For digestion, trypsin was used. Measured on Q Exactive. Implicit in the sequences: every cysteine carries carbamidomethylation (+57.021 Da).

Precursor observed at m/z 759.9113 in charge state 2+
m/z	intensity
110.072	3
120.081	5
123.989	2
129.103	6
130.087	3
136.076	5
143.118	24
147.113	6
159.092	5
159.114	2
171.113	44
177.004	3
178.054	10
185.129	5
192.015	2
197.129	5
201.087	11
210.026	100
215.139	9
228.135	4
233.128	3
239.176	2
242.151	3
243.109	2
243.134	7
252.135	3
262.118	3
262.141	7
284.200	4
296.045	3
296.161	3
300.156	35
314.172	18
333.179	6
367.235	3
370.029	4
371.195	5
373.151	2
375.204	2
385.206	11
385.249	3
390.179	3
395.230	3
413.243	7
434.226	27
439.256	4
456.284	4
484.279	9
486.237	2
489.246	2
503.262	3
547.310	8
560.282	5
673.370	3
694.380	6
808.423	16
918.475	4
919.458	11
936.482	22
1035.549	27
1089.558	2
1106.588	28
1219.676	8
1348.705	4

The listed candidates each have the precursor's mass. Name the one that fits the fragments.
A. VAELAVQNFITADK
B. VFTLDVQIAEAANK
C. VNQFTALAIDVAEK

Option A. Ion types: b and y; matched: 16 for A, 1 for B and 2 for C.

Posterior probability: 99%
Ion assignments: 171.113 is b2; 300.156 is b3; 1106.588 is y10; 434.226 is y4; 1035.549 is y9; 143.118 is a2; 936.482 is y8; 314.172 is internal AEL; 808.423 is y7; 919.458 is y8-NH3; 201.087 is internal AE; 215.139 is internal IT; 484.279 is b5; 1219.676 is y11; 547.310 is y5; 262.141 is y2; 243.134 is internal EL; 413.243 is b4; 147.113 is y1; 694.380 is y6; 129.103 is y1-H2O; 333.179 is y3; 185.129 is internal LA; 120.081 is imm(F); 197.129 is internal IT-H2O; 1348.705 is y12; 284.200 is internal LAV; 456.284 is a5; 228.135 is internal VQ; 918.475 is y8-H2O; 385.249 is a4; 390.179 is internal QNF; 296.161 is internal AEL-H2O; 262.118 is internal NF; 395.230 is b4-H2O; 130.087 is y1-NH3; 503.262 is internal QNFI; 1089.558 is y10-NH3; 489.246 is internal VQNF; 243.109 is internal QN; 375.204 is internal NFI